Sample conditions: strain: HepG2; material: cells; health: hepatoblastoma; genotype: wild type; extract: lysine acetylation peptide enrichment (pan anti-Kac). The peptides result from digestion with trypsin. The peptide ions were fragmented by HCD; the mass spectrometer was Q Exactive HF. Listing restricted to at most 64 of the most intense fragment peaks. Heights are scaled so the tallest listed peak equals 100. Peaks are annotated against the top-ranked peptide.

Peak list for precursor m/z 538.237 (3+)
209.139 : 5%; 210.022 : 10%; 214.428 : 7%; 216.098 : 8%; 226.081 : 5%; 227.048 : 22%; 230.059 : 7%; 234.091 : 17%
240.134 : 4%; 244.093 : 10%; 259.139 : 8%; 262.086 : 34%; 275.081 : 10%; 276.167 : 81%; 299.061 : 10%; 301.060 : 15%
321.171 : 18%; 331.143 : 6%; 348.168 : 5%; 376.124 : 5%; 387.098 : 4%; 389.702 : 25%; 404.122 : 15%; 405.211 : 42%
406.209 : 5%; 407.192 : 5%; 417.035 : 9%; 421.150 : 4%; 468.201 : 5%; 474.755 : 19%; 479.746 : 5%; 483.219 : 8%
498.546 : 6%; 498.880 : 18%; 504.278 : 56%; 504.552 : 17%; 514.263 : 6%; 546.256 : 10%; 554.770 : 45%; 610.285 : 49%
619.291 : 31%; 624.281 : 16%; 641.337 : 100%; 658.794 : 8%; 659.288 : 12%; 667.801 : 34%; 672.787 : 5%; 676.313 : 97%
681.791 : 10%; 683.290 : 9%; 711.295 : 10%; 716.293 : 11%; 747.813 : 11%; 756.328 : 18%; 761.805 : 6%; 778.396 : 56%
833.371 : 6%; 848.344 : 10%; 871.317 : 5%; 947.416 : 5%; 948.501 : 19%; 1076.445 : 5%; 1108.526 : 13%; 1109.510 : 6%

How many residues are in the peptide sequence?
The peptide has 12 residues.

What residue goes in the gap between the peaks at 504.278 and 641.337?
With a residue mass of 137.059, histidine (H) matches the gap of 137.059.

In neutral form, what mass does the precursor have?
Subtract 1.00728 from the m/z and multiply the result by 3: 1611.689 Da.

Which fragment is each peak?
276.167 → y2
405.211 → y3
504.278 → y4
641.337 → y5
321.171 → y5 2+
778.396 → y6
389.702 → y6 2+
948.501 → y7
474.755 → y7 2+
1108.526 → y8
554.770 → y8 2+
619.291 → y9 2+
676.313 → y10 2+
756.328 → y11 2+
504.552 → y11 3+
262.086 → b2
376.124 → b3
259.139 → y2-NH3
546.256 → y8-NH3 2+
610.285 → y9-H2O 2+
667.801 → y10-NH3 2+
747.813 → y11-NH3 2+
234.091 → a2
216.098 → internal-NE-CO
226.081 → internal-NE-H2O
244.093 → internal-NE
275.081 → internal-C[Carbamidomethyl]N
331.143 → internal-C[Carbamidomethyl]K[Acetyl]
404.122 → internal-C[Carbamidomethyl]NE
468.201 → internal-C[Carbamidomethyl]K[Acetyl]H

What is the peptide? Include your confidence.
1. TC[Carbamidomethyl]NEC[Carbamidomethyl]K[Acetyl]HHVETR, high